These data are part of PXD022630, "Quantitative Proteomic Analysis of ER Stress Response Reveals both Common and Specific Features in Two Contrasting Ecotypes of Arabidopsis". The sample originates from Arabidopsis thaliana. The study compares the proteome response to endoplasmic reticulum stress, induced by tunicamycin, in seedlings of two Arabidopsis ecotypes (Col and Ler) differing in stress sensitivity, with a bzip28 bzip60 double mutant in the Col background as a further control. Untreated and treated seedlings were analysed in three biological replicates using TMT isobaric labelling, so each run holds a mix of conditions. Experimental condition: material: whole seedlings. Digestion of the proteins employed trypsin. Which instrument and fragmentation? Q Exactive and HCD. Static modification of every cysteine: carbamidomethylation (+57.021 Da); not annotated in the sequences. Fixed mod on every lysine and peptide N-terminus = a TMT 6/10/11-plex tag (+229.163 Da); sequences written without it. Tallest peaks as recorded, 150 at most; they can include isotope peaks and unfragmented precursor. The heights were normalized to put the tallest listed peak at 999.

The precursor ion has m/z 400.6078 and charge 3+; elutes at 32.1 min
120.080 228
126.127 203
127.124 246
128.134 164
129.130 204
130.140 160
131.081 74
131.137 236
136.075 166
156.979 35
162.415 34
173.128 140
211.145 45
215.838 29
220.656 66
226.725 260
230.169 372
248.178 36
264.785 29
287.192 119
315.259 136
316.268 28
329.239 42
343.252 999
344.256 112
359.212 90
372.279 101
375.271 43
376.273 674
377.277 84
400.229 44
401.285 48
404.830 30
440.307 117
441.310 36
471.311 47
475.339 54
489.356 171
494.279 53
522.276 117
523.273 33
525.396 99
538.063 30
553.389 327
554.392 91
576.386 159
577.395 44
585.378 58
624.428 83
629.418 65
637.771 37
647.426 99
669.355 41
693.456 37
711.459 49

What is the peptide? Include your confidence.
IPIASLK (secure, 99%)

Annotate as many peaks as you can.
ion	m/z
reporter	126.127
reporter	127.124
reporter	128.134
reporter	129.130
reporter	130.140
reporter	131.137
PI internal	211.145
intact tag	230.169
a1	315.259
a1+i	316.268
b1	343.252
b1+i	344.256
y1	376.273
y1+i	377.277
b2	440.307
b2+i	441.310
y2	489.356
a3	525.396
b3	553.389
b3+i	554.392
y3	576.386
y3+i	577.395
b4	624.428
y4-H2O	629.418
y4	647.426
b5-H2O	693.456
b5	711.459

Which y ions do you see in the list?
y1, y2, y3 and y4.

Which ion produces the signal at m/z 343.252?
The ion at m/z 343.252 is b1, corresponding to the first residue (I), charge 1+.